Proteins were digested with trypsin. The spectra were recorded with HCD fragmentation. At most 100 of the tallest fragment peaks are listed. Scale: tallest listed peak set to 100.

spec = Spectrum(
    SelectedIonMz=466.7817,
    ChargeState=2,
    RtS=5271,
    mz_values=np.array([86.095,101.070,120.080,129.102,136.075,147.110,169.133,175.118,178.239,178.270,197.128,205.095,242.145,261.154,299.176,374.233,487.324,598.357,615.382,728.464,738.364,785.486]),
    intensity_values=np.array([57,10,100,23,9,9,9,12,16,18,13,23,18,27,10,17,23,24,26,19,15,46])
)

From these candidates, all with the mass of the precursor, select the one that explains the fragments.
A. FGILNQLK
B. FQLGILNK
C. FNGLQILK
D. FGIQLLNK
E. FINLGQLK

D (FGIQLLNK). Matching the b and y ions to the spectrum gives 5 for A, 5 for B, 2 for C, 8 for D and 2 for E.

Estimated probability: 99%
Peak annotations:
86.095  L/I immonium
101.070  Q immonium
120.080  F immonium
129.102  y1-H2O
147.110  y1
205.095  b2
261.154  y2
374.233  y3
487.324  y4
598.357  y5-NH3
615.382  y5
728.464  y6
785.486  y7